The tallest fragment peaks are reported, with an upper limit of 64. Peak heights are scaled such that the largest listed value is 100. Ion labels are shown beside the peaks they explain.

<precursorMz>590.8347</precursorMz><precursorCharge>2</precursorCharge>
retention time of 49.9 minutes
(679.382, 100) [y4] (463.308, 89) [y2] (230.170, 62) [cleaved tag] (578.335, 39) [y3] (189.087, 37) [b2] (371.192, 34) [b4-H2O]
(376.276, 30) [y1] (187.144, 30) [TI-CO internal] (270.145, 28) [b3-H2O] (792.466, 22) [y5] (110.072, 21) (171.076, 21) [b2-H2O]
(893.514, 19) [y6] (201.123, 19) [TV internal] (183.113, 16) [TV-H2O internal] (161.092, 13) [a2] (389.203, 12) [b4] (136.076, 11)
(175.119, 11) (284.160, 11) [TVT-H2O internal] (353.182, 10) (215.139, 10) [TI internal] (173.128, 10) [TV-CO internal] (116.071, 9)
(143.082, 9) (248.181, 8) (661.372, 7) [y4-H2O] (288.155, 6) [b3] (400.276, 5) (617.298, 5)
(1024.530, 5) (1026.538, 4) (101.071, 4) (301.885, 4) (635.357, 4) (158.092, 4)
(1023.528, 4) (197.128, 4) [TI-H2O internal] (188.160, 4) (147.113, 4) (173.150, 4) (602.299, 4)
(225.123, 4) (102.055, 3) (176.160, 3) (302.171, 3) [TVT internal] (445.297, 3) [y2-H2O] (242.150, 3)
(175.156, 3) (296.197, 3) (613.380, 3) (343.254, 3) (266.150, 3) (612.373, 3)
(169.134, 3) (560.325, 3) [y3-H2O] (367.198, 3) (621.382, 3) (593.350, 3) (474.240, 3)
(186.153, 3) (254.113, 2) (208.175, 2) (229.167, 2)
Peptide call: STVTITDSK[TMT6plex] (confidence 0.99)
Theoretical neutral mass: 1179.6550 Da
Error: -0.1 ppm
Share of listed intensity explained: 77%
Backbone bonds with an ion: 7 of 8
From protein: Titin (Ttn, A2ASS6)
Position in protein: 15535-15543
Species: Mus musculus

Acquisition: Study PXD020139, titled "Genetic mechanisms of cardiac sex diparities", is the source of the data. Species: Mus musculus. Recorded for this sample: material: heart; mixed conditions: sexes and strains or genotypes in one TMT set; fraction: 3. The proteins were cleaved with trypsin. How were the spectra acquired? On Q Exactive HF, using HCD.